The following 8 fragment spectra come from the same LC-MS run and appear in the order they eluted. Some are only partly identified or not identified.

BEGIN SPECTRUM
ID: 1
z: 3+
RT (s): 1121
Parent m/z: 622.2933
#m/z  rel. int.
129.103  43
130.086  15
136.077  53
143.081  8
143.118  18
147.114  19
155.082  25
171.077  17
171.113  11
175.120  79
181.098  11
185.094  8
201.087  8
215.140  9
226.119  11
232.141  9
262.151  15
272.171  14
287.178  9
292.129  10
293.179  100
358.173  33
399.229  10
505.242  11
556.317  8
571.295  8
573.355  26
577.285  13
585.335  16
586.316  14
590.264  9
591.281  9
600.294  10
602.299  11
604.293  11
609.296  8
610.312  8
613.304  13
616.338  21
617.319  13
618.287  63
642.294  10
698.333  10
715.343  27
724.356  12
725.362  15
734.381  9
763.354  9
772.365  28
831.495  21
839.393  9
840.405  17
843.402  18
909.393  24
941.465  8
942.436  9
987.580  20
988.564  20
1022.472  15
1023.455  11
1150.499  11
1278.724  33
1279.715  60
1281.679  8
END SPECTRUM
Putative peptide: GPP[+15.9949]GP[+15.9949]M[+15.9949]GPP[+15.9949]GLAGPP[+15.9949]GESGR
Probability: 0.10
Alternatives: GPP[+15.9949]GPM[+15.9949]GP[+15.9949]P[+15.9949]GLAGPP[+15.9949]GESGR (confidence 0.10); GP[+15.9949]P[+15.9949]GPM[+15.9949]GPP[+15.9949]GLAGPP[+15.9949]GESGR (confidence 0.05); something unlisted (confidence 0.75)
Positional isomers that this scan does not fully resolve.
Ion assignments for the first candidate: b2 (155.082); y1 (175.120); int(AGP) (226.119); y2 (232.141); y7(2+) (358.173); y5 (505.242); y6 (618.287); y7 (715.343); y8 (772.365); y9 (843.402); b10 (909.393); b11 (1022.472)

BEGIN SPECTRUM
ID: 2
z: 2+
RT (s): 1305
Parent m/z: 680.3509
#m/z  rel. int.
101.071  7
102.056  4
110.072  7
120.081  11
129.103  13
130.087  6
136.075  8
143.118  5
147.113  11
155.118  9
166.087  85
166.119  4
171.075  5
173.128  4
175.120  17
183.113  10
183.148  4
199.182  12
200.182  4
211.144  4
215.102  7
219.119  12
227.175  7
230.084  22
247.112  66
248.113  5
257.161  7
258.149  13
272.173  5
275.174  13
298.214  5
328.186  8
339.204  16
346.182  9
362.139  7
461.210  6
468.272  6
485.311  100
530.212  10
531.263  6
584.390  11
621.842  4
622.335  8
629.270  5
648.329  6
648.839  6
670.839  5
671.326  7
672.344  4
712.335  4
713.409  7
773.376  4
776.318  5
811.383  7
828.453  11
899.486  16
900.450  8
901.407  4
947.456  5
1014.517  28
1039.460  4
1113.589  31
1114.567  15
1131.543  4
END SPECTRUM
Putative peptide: VM[+15.9949]VDAN[+0.9840]EVPIQK
Probability: 0.95
Alternatives: n/a
Ion assignments: imm(Q) (101.071); imm(E) (102.056); y1-H2O (129.103); y1-NH3 (130.087); y1 (147.113); b2-CH4SO (183.113); int(PI) (211.144); int(VD) (215.102); a2 (219.119); b2 (247.112); y2-H2O (257.161); y2-NH3 (258.149); y2 (275.174); int(PIQ) (339.204); b3 (346.182); int(M[+15.9949]VD) (362.139); b4 (461.210); y4 (485.311); b6-H2O (629.270); b7 (776.318); b8-CH4SO (811.383); y7 (828.453); y8 (899.486); y9 (1014.517); y10 (1113.589)

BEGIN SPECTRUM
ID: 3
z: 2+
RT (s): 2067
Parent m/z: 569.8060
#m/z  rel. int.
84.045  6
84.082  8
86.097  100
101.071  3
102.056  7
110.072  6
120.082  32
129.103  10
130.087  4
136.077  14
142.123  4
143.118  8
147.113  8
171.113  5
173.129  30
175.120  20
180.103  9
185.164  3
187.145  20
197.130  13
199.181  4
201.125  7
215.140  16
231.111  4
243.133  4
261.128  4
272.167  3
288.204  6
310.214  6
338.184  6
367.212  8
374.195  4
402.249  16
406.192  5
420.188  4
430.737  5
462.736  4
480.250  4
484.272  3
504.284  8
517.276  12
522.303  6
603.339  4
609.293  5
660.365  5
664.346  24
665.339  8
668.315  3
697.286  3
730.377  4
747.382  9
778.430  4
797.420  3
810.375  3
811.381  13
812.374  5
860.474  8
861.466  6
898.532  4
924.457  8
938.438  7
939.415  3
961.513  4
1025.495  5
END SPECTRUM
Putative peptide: ITLM[+15.9949]FN[+0.9840]NLR
Probability: 0.95
Alternatives: n/a
Ion assignments: imm(L/I) (86.097); imm(F) (120.082); y1 (175.120); a2 (187.145); b2-H2O (197.130); b2 (215.140); int(LM[+15.9949]) (261.128); y2 (288.204); b3-H2O (310.214); y6-CH4SO(2+) (374.195); y3 (402.249); y6(2+) (406.192); y7-CH4SO(2+) (430.737); y7(2+) (462.736); y4 (517.276); y5 (664.346); y6-CH4SO (747.382); y6 (811.381); y7 (924.457); y8-CH4SO (961.513)

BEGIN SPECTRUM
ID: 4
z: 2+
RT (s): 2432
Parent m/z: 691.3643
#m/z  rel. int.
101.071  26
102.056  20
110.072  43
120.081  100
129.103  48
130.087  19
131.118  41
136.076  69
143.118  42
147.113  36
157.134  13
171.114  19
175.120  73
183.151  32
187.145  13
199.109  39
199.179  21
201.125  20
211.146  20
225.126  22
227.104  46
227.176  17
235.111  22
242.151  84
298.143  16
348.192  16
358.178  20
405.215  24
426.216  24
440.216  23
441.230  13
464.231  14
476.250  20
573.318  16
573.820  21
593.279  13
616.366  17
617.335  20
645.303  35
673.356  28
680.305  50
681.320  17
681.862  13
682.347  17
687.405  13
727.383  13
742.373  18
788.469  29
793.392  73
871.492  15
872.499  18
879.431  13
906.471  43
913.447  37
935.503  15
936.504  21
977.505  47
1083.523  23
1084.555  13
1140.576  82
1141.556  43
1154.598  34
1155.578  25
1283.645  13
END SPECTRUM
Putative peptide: LQYAIISEAW[+31.9898]R
Probability: 0.90
Alternatives: n/a
Ion assignments: imm(Q) (101.071); imm(E) (102.056); imm(Y) (136.076); y1 (175.120); b2-NH3 (225.126); b2 (242.151); int(YAI) (348.192); b3 (405.215); y3 (464.231); b4 (476.250); y4 (593.279); y5 (680.305); p-H2O(2+) (682.347); y6 (793.392); y7 (906.471); y8 (977.505); y9 (1140.576)

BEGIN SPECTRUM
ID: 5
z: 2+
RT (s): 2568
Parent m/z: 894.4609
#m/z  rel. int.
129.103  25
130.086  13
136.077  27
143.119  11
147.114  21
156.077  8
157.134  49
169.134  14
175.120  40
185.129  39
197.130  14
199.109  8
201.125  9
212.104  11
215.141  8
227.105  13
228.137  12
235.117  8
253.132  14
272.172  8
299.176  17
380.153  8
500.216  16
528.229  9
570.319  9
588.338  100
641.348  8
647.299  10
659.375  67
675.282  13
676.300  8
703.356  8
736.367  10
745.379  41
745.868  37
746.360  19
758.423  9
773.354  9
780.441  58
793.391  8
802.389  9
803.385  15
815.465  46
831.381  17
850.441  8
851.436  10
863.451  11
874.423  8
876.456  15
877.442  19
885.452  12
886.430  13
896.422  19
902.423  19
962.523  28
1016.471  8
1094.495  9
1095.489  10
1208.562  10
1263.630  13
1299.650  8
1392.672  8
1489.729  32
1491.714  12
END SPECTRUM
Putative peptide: AINPEN[-17.0265]GFFGVAPGTSVK
Probability: 0.70
Alternatives: something unlisted (confidence 0.30)
Ion assignments: y1-H2O (129.103); y1-NH3 (130.086); y1 (147.114); a2 (157.134); b2 (185.129); int(PE-CO) (199.109); int(NP) (212.104); int(PE) (227.105); int(IN) (228.137); b3 (299.176); y6-H2O (570.319); y6 (588.338); y7 (659.375); int(PEN[-17.0265]GFF) (675.282); y15-H2O(2+) (736.367); y15(2+) (745.379); y16-H2O(2+) (793.391); y16(2+) (802.389); y9 (815.465); p-H2O(2+) (885.452); y10 (962.523); y13 (1263.630); y14 (1392.672); y15 (1489.729)

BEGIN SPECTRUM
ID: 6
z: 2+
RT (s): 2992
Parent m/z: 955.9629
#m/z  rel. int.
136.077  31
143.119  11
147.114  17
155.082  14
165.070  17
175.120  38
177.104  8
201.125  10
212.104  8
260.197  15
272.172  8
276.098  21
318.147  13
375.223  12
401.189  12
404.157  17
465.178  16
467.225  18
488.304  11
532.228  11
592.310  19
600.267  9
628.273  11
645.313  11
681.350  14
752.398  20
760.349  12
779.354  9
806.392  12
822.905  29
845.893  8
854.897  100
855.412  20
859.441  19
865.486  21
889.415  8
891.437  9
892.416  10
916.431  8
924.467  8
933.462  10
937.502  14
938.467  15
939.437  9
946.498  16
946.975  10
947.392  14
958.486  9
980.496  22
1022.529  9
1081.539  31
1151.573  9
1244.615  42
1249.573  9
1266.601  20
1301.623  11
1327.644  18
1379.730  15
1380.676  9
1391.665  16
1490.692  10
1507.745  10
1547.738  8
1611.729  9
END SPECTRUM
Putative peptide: M[+15.9949]QQQLDEYQ[+0.9840]ELLDIK
Probability: 0.95
Alternatives: n/a
Ion assignments: imm(Y) (136.077); y1 (147.114); y2 (260.197); b2 (276.098); y3 (375.223); b3 (404.157); y4 (488.304); b4 (532.228); b5-NH3 (628.273); b5 (645.313); y11-H2O(2+) (681.350); y8 (1022.529); y9 (1151.573); y10-NH3 (1249.573); y10 (1266.601); y12-NH3 (1490.692); y12 (1507.745)

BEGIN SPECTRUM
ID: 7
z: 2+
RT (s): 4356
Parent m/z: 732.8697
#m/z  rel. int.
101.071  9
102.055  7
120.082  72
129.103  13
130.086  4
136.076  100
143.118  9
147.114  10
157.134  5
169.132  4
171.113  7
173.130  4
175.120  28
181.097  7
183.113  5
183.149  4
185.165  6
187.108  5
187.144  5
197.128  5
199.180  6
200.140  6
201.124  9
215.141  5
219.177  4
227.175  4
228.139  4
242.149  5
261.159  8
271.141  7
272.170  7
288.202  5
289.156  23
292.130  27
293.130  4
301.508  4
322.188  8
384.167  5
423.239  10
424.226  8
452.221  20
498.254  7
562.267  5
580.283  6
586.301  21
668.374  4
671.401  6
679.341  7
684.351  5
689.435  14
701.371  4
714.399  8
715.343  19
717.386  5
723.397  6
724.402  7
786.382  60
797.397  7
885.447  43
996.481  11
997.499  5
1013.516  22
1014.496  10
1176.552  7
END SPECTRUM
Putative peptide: [+27.9949]-LFYQVAEYTFR
Probability: 0.90
Alternatives: n/a
Ion assignments: imm(Q) (101.071); imm(E) (102.055); imm(F) (120.082); imm(Y) (136.076); int(VA-CO) (143.118); int(VA) (171.113); y1 (175.120); a2 (261.159); b2-H2O (271.141); b2 (289.156); int(YQ) (292.130); y2 (322.188); y3 (423.239); a3 (424.226); b3 (452.221); y8-H2O(2+) (498.254); b4-H2O (562.267); b4 (580.283); y4 (586.301); b5 (679.341); y5 (715.343); y6 (786.382); y7 (885.447); y8-NH3 (996.481); y8 (1013.516)

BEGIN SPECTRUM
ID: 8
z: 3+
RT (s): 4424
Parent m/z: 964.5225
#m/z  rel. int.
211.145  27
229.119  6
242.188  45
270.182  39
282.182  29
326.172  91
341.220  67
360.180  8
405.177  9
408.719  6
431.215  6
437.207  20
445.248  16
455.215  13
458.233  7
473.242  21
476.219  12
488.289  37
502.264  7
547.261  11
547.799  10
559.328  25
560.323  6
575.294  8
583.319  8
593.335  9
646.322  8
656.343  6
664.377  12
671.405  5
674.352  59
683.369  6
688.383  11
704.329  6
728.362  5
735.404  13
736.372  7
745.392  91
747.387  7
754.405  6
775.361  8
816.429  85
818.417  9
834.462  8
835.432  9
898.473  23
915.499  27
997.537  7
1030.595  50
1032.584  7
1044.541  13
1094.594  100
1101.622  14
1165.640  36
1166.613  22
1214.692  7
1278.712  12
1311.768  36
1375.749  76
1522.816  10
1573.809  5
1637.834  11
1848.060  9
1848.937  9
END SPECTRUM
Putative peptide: [+57.0215]-IVAFADAAVEPIDFPIAPVYAASM[+15.9949]VLK
Probability: 0.75
Alternatives: something unlisted (confidence 0.25)
Ion assignments: int(PI) (211.145); int(VE) (229.119); a2 (242.188); b2 (270.182); int(PIA) (282.182); int(VEP) (326.172); b3 (341.220); int(AFAD) (405.177); int(EPID) (455.215); int(PIDF) (473.242); b4 (488.289); int(PVYAA) (502.264); y10(2+) (547.799); b5 (559.328); y11(2+) (583.319); y5 (593.335); b6-H2O (656.343); y6 (664.377); b6 (674.352); y13(2+) (688.383); y7 (735.404); b7 (745.392); b8 (816.429); y8 (898.473); b9 (915.499); y9 (997.537); y10-CH4SO (1030.595); b10 (1044.541); y10 (1094.594); y11 (1165.640); y12 (1278.712); y13-CH4SO (1311.768); y13 (1375.749); y14 (1522.816); y15 (1637.834)

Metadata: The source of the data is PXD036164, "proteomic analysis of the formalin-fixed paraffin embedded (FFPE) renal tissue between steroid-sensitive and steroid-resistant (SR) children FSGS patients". Sample origin: Homo sapiens. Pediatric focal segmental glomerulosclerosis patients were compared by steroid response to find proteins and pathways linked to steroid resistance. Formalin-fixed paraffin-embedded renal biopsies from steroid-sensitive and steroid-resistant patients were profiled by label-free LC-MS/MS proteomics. FFPE sections deparaffinized (xylene, ethanol series), lysed/reduced/alkylated at 99°C, trypsin digested, C18 desalted; EASY-nLC 1200 C18 75 min gradient on Q Exactive HF-X, DDA, HCD. Experimental condition: material: kidney biopsy, formalin-fixed paraffin-embedded; clinical group: focal segmental glomerulosclerosis (children). Peptides were generated by digestion with trypsin. Fragmentation was done with HCD.